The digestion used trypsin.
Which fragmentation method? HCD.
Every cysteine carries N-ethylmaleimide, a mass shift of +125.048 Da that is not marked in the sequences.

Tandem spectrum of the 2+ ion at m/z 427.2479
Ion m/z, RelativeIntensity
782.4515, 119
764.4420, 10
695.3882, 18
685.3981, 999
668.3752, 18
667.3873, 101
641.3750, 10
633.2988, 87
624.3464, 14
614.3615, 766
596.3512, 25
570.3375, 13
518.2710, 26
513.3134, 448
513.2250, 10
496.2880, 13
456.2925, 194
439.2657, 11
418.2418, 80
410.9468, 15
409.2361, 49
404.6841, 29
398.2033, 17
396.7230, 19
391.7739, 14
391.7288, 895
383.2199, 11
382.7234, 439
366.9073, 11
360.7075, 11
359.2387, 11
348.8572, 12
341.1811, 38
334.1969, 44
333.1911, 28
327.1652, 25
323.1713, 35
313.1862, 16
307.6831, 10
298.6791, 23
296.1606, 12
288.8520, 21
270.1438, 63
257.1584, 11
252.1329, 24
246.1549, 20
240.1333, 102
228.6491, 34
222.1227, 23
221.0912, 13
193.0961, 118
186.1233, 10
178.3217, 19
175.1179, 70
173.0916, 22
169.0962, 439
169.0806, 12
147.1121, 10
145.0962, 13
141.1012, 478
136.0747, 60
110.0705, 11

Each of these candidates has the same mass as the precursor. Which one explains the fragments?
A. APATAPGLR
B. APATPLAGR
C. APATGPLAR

C, i.e. APATGPLAR. Matching b and y ions: 11 for A, 11 for B and 16 for C.

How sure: 99%
Matched peaks: y(1) 175.12 | y(2) 246.15 | y(3) 359.24 | y(4) 456.29 | y(4)^2 228.65 | y(5) 513.31 | y(5)^2 257.16 | y(6) 614.36 | y(6)^2 307.68 | y(7) 685.40 | y(8) 782.45 | y(8)^2 391.73 | b(2) 169.10 | b(3) 240.13 | b(4) 341.18 | b(5) 398.20 | y(4)-17 439.27 | y(5)-17 496.29 | y(6)-18 596.35 | y(6)-18^2 298.68 | y(7)-18 667.39 | y(7)-17 668.38 | y(7)-18^2 334.20 | y(8)-18 764.44 | y(8)-18^2 382.72 | y(8)-17^2 383.22 | b(3)-18 222.12 | b(4)-18 323.17 | a(2) 141.10 | a(4) 313.19 | precursor-18^2 418.24 | int. AT-28 145.10 | int. AT 173.09 | int. PAT-18 252.13 | int. PAT 270.14 | int. PATG 327.17